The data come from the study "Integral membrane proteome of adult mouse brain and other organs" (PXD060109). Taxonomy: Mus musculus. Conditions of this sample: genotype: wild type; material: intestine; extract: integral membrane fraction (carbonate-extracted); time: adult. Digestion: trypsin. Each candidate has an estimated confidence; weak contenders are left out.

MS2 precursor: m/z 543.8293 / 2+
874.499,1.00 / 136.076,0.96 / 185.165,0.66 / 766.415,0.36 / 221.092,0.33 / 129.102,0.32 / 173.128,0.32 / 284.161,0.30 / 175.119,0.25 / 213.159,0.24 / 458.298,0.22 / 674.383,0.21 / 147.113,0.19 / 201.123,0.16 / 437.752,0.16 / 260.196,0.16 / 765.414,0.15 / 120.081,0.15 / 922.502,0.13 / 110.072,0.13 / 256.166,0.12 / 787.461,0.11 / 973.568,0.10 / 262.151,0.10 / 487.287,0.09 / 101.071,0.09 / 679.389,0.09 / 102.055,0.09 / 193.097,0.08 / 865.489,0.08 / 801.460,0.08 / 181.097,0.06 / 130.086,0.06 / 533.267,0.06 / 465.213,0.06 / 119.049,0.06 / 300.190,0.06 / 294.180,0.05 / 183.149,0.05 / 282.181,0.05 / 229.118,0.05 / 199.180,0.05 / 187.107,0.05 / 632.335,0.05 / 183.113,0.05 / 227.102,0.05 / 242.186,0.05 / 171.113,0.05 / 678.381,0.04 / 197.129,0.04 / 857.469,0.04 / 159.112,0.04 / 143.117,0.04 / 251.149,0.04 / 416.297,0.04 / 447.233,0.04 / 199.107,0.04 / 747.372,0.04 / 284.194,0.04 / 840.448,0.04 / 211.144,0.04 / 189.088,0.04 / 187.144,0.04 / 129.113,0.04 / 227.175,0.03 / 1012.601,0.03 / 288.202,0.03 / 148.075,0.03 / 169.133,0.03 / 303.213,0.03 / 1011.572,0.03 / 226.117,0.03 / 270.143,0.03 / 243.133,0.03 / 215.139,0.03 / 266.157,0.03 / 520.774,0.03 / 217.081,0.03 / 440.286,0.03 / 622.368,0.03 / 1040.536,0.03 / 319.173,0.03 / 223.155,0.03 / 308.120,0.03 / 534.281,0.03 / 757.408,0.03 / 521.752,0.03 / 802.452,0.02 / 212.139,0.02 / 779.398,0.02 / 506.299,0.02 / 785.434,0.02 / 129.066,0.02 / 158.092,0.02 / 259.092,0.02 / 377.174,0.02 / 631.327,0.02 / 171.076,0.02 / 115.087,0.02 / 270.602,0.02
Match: LVSLEELKR, very strong
Elemental formula: C48H87N13O15
Theoretical neutral mass: 1085.6445 Da
Precursor mass error: -0.4 ppm
Bond coverage: 7 of 8
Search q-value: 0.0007
Precursor neutral mass: 1085.644 Da
Order not fixed by the main ion series: none
Peaks accounted for:
175.119	y1
303.213	y2
416.297	y3
674.383	y5
787.461	y6
874.499	y7
437.752	y7++
973.568	y8
487.287	y8++
213.159	b2
300.190	b3
158.092	y1-NH3
857.469	y7-NH3
282.181	b3-H2O
185.165	a2
102.055	imm. E
129.113	imm. R